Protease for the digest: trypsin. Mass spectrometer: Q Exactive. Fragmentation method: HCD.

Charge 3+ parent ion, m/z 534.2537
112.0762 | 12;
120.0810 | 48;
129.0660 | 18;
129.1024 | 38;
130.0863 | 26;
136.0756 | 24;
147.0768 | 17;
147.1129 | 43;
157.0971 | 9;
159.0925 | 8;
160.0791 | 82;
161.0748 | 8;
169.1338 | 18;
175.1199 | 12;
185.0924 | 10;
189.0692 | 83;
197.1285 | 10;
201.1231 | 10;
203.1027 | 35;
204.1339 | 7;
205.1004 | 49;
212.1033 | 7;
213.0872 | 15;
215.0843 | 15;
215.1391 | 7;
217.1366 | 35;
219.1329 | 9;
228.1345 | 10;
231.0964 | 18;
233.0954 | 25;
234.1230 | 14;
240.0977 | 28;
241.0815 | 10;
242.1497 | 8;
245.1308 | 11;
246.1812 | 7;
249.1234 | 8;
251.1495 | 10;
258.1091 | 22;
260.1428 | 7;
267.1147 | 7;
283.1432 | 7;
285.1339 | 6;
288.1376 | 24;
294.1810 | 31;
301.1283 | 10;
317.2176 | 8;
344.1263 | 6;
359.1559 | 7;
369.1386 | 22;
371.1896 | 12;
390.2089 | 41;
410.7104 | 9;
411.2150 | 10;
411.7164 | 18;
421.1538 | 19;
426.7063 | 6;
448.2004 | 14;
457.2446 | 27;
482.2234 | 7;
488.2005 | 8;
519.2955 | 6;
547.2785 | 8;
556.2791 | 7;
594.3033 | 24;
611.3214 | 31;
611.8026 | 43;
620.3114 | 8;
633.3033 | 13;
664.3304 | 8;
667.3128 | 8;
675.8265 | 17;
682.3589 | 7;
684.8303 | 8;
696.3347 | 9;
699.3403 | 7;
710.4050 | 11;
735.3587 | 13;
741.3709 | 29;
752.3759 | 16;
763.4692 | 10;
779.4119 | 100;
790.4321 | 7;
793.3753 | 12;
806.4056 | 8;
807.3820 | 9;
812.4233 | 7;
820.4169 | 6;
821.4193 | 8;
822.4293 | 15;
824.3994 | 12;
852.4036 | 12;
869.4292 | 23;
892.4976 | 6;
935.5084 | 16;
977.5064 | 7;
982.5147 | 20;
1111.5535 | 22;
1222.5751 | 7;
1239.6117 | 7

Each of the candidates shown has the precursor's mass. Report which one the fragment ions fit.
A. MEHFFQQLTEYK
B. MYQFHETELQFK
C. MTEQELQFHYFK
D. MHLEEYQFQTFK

Candidate C. Looking at matched b and y ions, we get 2 for A, 3 for B, 15 for C and 3 for D.

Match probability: 99%
Labelled peaks: 120.0810 is Imm-F | 129.1024 is y1-H2O | 130.0863 is y1-NH3 | 136.0756 is Imm-Y | 147.1129 is y1 | 205.1004 is a2 | 215.0843 is b2-H2O | 233.0954 is b2 | 294.1810 is y2 | 344.1263 is b3-H2O | 359.1559 is internal-TEQ | 371.1896 is y5^2 | 426.7063 is y6-NH3^2 | 448.2004 is internal-FHY | 457.2446 is y3 | 488.2005 is internal-TEQE | 547.2785 is y8-H2O^2 | 556.2791 is y8^2 | 594.3033 is y4 | 611.8026 is y9-NH3^2 | 620.3114 is y9^2 | 675.8265 is y10-H2O^2 | 684.8303 is y10^2 | 735.3587 is y11^2 | 741.3709 is y5 | 852.4036 is y6-NH3 | 869.4292 is y6 | 982.5147 is y7 | 1111.5535 is y8 | 1239.6117 is y9
Apparently also in the isolation window: MGVPYC(+57.02)IVK (2+, m/z 533.78): 189.0692 is b2 | 246.1812 is y2 | 288.1376 is b3 | 519.2955 is y4 | 682.3589 is y5 | 779.4119 is y6